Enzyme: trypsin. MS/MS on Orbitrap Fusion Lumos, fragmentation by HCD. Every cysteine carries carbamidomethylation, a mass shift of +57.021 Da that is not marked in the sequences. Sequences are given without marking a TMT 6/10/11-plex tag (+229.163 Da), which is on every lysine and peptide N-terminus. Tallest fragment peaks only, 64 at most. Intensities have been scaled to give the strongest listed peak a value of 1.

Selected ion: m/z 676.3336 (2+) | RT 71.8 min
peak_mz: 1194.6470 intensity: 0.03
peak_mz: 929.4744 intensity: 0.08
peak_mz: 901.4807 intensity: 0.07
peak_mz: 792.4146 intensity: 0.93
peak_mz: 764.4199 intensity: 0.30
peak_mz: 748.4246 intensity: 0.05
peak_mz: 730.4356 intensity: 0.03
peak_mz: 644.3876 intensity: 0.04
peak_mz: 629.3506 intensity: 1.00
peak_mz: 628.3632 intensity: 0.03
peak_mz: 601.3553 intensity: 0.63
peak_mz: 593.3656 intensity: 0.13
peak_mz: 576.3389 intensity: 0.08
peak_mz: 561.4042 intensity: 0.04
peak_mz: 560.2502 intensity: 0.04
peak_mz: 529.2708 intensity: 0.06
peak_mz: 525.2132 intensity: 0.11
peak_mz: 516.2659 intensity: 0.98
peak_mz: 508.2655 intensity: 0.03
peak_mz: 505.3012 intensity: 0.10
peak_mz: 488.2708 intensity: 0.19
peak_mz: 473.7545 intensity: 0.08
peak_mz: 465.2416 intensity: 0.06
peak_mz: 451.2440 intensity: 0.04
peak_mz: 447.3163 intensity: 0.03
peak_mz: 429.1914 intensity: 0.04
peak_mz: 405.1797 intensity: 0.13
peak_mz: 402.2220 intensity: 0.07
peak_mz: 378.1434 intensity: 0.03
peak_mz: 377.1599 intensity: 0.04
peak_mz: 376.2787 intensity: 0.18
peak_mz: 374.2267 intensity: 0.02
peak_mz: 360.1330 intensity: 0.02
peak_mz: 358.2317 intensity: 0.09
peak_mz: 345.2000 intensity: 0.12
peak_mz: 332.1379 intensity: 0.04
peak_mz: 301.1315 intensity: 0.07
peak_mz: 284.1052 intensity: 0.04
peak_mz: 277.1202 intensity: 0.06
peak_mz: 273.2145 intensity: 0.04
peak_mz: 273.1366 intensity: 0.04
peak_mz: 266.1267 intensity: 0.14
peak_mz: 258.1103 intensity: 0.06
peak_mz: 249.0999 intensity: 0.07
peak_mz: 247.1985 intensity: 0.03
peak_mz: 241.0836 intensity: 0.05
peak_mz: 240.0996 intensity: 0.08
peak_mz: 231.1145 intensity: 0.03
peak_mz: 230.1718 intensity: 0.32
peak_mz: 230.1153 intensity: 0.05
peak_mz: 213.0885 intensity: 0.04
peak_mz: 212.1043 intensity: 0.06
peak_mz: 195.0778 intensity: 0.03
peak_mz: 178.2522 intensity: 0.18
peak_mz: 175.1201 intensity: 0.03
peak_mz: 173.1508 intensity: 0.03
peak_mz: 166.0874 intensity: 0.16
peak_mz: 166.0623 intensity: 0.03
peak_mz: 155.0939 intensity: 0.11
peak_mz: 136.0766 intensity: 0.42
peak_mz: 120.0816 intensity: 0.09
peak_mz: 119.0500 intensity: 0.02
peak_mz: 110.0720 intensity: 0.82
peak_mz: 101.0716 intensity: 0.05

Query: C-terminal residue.
The residue is phenylalanine (F).

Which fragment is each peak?
y1 +F 166.09, y4 +HQE 560.25, b1 +D 345.20, b2 +G 402.22, b3 +N 516.27, b4 +I 629.35, b5 +Y 792.41, b6 +H 929.47, b6²⁺ 465.24, b7²⁺ +Q 529.27, y2-H2O 277.12, y3-H2O 405.18, a2 374.23, a3 488.27, a4 601.36, a5 764.42, a6 901.48, internal-QE-CO 230.12, internal-QE-H2O 240.10, internal-QE 258.11, internal-HQ 266.13, internal-YH-CO 273.14, internal-YH 301.13, internal-YHQ 429.19, Q immonium 101.07, H immonium 110.07, F immonium 120.08, Y immonium 136.08, tag ion 230.17

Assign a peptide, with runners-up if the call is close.
DGNIYHQEF (0.99)

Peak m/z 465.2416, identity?
m/z: 465.2416 | Ion: b6²⁺ | Description: the first 6 residues (DGNIYH), charge 2+

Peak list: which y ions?
y1 and y4.

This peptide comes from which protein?
DNA gyrase subunit B (gyrB, B8FXX0), residues 147 to 155.

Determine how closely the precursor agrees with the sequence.
The m/z should be 676.3276 in theory, so the error is +8.8 ppm.